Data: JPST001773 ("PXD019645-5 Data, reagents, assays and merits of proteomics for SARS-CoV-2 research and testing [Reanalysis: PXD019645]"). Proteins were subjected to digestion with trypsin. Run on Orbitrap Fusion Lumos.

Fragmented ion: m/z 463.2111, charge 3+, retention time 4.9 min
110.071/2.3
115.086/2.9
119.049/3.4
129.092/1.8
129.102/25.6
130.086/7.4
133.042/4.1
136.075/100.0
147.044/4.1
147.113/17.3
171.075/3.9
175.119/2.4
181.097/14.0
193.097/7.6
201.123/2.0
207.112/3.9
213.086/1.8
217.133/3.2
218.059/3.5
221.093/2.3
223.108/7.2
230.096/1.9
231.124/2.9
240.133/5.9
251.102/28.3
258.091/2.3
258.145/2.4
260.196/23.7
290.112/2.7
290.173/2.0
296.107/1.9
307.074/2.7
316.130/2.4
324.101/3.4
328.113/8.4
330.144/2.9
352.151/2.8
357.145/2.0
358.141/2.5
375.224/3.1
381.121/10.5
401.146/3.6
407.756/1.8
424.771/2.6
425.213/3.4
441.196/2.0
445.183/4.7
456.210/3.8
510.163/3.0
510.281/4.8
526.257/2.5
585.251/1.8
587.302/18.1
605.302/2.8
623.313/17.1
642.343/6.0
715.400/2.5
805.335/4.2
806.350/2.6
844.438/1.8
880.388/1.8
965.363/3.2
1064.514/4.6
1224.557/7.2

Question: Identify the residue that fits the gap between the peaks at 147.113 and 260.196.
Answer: gap=113.083; residue=leucine or isoleucine (L/I); residue mass=113.084

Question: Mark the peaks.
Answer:
mz,ion
129.102,y1-H2O
130.086,y1-NH3
133.042,immonium C(cam)
136.075,immonium Y
147.113,y1
193.097,int. GY-CO
213.086,int. PD
218.059,int. C(+57.02)G
221.093,int. GY
240.133,int. EK-H2O
258.145,int. EK
260.196,y2
296.107,a2
324.101,b2
328.113,int. PDD
375.224,y3
381.121,b3
441.196,int. PDDI
456.210,int. KPDD
510.163,int. C(+57.02)GYE
587.302,y5
715.400,y6
844.438,y7
1064.514,y9
1224.557,y10

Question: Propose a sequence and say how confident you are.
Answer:
1) YC(+57.02)GYEKPDDIK (99%)

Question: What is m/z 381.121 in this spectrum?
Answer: m/z 381.121 is due to b3, that is, the first 3 residues (YCG), charge 1+.

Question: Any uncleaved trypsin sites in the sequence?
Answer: Missed cleavages: none.

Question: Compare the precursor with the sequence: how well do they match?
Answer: The m/z calculates to 463.2115, so the error is -0.8 ppm.

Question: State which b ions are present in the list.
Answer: b2 and b3.